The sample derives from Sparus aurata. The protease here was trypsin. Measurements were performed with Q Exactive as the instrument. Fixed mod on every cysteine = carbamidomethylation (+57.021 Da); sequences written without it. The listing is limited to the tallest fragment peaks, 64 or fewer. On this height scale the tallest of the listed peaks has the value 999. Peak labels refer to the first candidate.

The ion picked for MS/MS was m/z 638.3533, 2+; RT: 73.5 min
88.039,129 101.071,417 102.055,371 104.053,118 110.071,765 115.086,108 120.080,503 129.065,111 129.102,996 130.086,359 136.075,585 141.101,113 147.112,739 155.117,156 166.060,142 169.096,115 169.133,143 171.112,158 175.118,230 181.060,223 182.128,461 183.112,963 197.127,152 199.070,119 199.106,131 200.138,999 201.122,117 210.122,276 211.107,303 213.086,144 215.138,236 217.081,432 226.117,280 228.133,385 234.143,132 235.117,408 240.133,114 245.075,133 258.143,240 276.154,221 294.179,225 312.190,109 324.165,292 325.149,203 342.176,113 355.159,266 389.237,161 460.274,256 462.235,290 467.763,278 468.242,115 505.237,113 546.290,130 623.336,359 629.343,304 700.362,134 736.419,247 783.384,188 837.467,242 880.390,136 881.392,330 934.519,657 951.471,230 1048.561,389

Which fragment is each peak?
| m/z | ion |
|---|---|
| 101.071 | a1 |
| 102.055 | immonium E |
| 129.102 | y1-H2O |
| 130.086 | y1-NH3 |
| 136.075 | immonium Y |
| 147.112 | y1 |
| 171.112 | internal-PT-CO |
| 197.127 | internal-TL-H2O |
| 199.106 | internal-PT |
| 200.138 | a2 |
| 210.122 | b2-H2O |
| 211.107 | b2-NH3 |
| 215.138 | internal-TL |
| 228.133 | b2 |
| 258.143 | y2-H2O |
| 276.154 | y2 |
| 294.179 | internal-PTL-H2O |
| 312.190 | internal-PTL |
| 324.165 | b3-H2O |
| 325.149 | b3-NH3 |
| 342.176 | b3 |
| 389.237 | y3 |
| 460.274 | y4 |
| 467.763 | y8 2+ |
| 546.290 | internal-PTLYA |
| 623.336 | y5 |
| 629.343 | p-H2O 2+ |
| 736.419 | y6 |
| 837.467 | y7 |
| 934.519 | y8 |
| 1048.561 | y9 |

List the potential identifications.
QVNPTLYALEK [firm]

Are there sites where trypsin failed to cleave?
No missed sites.

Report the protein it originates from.
Adenosine deaminase RNA specific (adar, A0A671WCS5), residues 451 to 461.

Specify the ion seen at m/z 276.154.
m/z 276.154 = y2; the last 2 residues (EK), charge 1+.

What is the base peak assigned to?
The signal at m/z 200.138 is annotated a2: the first 2 residues (QV), charge 1+, minus CO.